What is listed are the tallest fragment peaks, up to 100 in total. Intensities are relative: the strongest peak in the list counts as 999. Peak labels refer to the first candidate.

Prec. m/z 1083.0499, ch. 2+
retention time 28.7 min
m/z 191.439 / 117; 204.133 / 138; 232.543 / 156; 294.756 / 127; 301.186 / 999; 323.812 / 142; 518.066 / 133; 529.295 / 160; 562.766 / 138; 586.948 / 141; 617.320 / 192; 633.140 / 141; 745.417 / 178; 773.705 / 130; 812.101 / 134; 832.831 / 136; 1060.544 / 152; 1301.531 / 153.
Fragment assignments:
y3: 301.186
y6: 617.320
y7: 745.417
b5: 529.295
y10: 1060.544
y2: 204.133
Likeliest peptide: KAESLYNALDESVKNTTPGK
Match confidence: 90%
Molecular formula: C93H153N25O34
Error: -7.4 ppm
Matched intensity: 52%
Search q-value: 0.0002
Protein match: Hypothetical lipoprotein (Fjoh_4343, A5FBR6)
Organism: Flavobacterium johnsoniae
Precursor neutral mass: 2164.085 Da

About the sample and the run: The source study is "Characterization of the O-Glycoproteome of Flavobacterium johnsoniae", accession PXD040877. The sample material stems from Flavobacterium johnsoniae UW101. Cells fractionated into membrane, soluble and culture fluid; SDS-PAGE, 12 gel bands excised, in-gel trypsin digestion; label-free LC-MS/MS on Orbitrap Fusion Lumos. Experimental condition: strain: UW101; material: soluble fraction; extract: SDS-PAGE gel bands, trypsin digest. Proteins were subjected to digestion with trypsin. Instrument | Orbitrap Fusion Lumos.